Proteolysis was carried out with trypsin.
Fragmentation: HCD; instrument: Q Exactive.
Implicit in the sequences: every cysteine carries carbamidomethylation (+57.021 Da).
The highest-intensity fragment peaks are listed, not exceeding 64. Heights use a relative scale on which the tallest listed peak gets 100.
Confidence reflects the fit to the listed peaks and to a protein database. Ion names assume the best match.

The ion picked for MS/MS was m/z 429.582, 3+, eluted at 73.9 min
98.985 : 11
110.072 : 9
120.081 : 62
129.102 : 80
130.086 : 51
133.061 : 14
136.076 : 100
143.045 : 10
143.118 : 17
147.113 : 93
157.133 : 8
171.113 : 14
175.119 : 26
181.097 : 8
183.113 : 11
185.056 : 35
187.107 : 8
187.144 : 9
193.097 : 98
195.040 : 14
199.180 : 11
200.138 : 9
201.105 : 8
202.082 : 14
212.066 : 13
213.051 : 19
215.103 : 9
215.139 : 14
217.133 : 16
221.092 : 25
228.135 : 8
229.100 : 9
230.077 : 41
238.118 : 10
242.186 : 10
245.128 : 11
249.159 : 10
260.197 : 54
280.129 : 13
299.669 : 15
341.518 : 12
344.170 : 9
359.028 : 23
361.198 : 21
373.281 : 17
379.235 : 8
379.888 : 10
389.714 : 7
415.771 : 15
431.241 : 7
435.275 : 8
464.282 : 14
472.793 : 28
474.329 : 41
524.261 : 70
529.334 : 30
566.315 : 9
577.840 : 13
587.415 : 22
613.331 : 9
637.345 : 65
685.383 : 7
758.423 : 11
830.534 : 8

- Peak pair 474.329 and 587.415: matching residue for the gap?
  They sit 113.086 apart, and that matches leucine or isoleucine (L/I) (residue mass 113.084).

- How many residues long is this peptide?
  A total of 11 residues.

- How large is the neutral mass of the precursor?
  Computed: 1285.724 Da. Method: (m/z − 1.00728) × 3.

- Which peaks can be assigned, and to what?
  129.10 (y1-H2O), 130.09 (y1-NH3), 147.11 (y1), 187.14 (y3^2+), 202.08 (a2), 212.07 (b2-H2O), 213.05 (b2-NH3), 230.08 (b2), 242.19 (y2-H2O), 260.20 (y2), 373.28 (y3), 415.77 (y7^2+), 464.28 (y8-NH3^2+), 472.79 (y8^2+), 474.33 (y4), 529.33 (y9^2+), 577.84 (y10-NH3^2+), 587.42 (y5), 830.53 (y7)

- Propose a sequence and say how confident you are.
  DNLNDKLTLIK, 0.99

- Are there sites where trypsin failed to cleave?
  Missed cleavage count: 1; located after K6.

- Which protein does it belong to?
  Choline transporter-like protein (NEMVEDRAFT_v1g241158, A7RWE1), residues 137 to 147; the same sequence is also encoded elsewhere (other genes: 1).

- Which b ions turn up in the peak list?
  b2.

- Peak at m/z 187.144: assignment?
  At m/z 187.144: y3^2+, corresponding to the last 3 residues (LIK), charge 2+.